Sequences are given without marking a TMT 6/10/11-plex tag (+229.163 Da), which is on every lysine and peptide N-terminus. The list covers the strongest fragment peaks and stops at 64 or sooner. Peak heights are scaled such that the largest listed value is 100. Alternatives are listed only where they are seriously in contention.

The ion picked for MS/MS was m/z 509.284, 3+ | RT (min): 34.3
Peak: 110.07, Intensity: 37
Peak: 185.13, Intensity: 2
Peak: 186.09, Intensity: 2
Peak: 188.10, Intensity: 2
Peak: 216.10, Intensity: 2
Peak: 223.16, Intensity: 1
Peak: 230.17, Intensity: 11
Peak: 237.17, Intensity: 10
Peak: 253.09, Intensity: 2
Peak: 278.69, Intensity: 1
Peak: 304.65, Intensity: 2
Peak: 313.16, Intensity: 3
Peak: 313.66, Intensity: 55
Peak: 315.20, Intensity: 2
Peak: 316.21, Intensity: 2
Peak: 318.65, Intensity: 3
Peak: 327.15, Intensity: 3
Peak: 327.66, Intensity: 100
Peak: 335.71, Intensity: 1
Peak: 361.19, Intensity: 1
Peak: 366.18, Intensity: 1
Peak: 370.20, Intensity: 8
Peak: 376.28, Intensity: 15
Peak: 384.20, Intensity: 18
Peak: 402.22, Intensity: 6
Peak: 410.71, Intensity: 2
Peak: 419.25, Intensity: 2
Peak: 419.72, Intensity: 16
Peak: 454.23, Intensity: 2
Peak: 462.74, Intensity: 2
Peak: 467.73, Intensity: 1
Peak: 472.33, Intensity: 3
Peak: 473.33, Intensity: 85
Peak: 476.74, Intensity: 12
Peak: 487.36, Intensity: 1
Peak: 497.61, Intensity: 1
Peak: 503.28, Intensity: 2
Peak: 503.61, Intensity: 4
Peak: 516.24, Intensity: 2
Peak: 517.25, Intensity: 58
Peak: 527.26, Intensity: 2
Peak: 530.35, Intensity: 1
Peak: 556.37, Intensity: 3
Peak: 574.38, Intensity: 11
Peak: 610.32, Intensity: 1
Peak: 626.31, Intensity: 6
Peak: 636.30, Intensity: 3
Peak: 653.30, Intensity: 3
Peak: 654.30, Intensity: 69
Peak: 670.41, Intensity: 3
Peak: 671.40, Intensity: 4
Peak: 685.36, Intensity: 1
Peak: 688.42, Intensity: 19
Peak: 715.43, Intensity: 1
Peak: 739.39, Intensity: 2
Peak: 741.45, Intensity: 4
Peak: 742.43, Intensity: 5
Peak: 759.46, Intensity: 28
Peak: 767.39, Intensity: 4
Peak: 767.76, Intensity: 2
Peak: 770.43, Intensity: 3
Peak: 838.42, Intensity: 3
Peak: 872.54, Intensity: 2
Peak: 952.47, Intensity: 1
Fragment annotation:
110.07 → Imm-H
185.13 → IA internal
186.09 → AN internal
188.10 → NT-28 internal
216.10 → NT internal
230.17 → tag ion
237.17 → y2(2+)
253.09 → DH internal
278.69 → y3-18(2+)
318.65 → b4-18(2+)
327.66 → b4(2+)
335.71 → y4-18(2+)
366.18 → DHI internal
376.28 → y1
384.20 → b5(2+)
402.22 → b2
410.71 → b6-18(2+)
419.72 → b6(2+)
467.73 → b7-18(2+)
473.33 → y2
476.74 → b7(2+)
503.28 → p-18(3+)
503.61 → p-17(3+)
517.25 → b3
527.26 → b8(2+)
556.37 → y3-18
574.38 → y3
626.31 → a4
636.30 → b4-18
654.30 → b4
670.41 → y4-18
671.40 → y4-17
688.42 → y4
739.39 → a5
741.45 → y5-18
742.43 → y5-17
759.46 → y5
767.39 → b5
838.42 → b6
872.54 → y6
952.47 → b7
Best hit: GDDHIANTPK - 0.99
Mods: only the fixed ones; Monoisotopic mass: 1524.8302 Da; Explained intensity: 85%; Taxon: Lacticaseibacillus rhamnosus; Neutral mass: 1524.830 Da; Order not fixed by the main ion series: G1-D2

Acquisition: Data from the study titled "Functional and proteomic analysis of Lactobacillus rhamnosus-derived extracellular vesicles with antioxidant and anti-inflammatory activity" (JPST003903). Origin (species): Lacticaseibacillus rhamnosus. Conditions of this sample: strain: BS-Pro-8 (KCTC 15876BP); material: bacterial vesicles (extracellular vesicles and cell-derived vesicles, pooled); method: TMT 6-plex, nano-LC C18, Orbitrap Exploris 480; tmt channels: extracellular vesicles and cell-derived vesicles. Proteins were digested with trypsin. Fragmented by HCD.